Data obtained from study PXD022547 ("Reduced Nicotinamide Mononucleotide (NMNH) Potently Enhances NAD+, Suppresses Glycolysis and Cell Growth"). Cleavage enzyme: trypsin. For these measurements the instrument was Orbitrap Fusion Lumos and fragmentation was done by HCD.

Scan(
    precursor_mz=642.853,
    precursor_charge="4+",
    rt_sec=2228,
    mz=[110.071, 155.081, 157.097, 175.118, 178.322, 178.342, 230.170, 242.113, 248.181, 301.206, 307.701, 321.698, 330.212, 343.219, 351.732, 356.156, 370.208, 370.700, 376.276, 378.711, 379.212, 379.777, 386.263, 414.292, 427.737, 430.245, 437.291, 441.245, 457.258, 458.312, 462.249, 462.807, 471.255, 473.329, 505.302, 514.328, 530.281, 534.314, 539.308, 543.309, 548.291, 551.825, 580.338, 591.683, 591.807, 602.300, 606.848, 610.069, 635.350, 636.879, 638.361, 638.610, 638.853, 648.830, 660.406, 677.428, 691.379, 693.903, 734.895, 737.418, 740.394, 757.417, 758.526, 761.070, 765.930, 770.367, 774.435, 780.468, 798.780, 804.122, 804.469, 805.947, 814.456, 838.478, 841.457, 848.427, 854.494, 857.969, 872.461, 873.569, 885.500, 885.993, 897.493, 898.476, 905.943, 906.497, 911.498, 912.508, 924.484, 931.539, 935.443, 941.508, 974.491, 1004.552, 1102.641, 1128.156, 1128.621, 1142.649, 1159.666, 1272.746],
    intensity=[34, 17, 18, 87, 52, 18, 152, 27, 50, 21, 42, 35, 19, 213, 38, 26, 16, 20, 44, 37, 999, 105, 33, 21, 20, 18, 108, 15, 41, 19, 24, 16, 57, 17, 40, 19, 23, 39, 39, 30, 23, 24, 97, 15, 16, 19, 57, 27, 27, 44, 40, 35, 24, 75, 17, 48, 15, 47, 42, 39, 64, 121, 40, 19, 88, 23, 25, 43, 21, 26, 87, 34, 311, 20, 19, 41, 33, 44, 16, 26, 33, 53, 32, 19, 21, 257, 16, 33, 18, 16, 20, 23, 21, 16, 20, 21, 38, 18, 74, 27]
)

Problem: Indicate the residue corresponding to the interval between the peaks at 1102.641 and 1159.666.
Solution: It works out to 57.025, which fits glycine (G) (residue mass 57.021).

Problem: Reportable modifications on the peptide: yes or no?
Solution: Yes, the following: a TMT 6/10/11-plex tag on the N-terminus and a TMT 6/10/11-plex tag on K18.

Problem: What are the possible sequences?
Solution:
1. (+229.16)-RQQDPSPGSNLGGGDDLK(+229.16)LR - 0.99

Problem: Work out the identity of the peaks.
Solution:
- 155.081: internal PG
- 175.118: y1
- 230.170: intact tag
- 242.113: internal SPG
- 321.698: b3(2+)
- 356.156: internal PGSN
- 370.208: b4-18(2+)
- 370.700: b4-17(2+)
- 379.212: b4(2+)
- 379.777: y4(2+)
- 427.737: b5(2+)
- 437.291: y5(2+)
- 462.249: b6-18(2+)
- 471.255: b6(2+)
- 514.328: b2
- 543.309: y14(3+)
- 548.291: b8(2+)
- 551.825: y8(2+)
- 580.338: y9(2+)
- 591.807: b9(2+)
- 636.879: y10(2+)
- 638.361: prec-18(4+)
- 638.610: prec-18(4+) 13C
- 648.830: b10(2+)
- 693.903: y11(2+)
- 737.418: y12(2+)
- 740.394: b4-17
- 757.417: b4
- 761.070: b18(3+)
- 765.930: y13(2+)
- 805.947: y14-17(2+)
- 814.456: y14(2+)
- 848.427: b15(2+)
- 857.969: y15(2+)
- 873.569: y5
- 897.493: y16-18(2+)
- 905.943: b16(2+)
- 906.497: y16(2+)
- 924.484: b6-17
- 941.508: b6
- 1102.641: y8
- 1142.649: y9-17
- 1159.666: y9
- 1272.746: y10

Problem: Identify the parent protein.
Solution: Isoform 2 of Core-binding factor subunit beta (CBFB, Q13951-2), residues 168 to 187.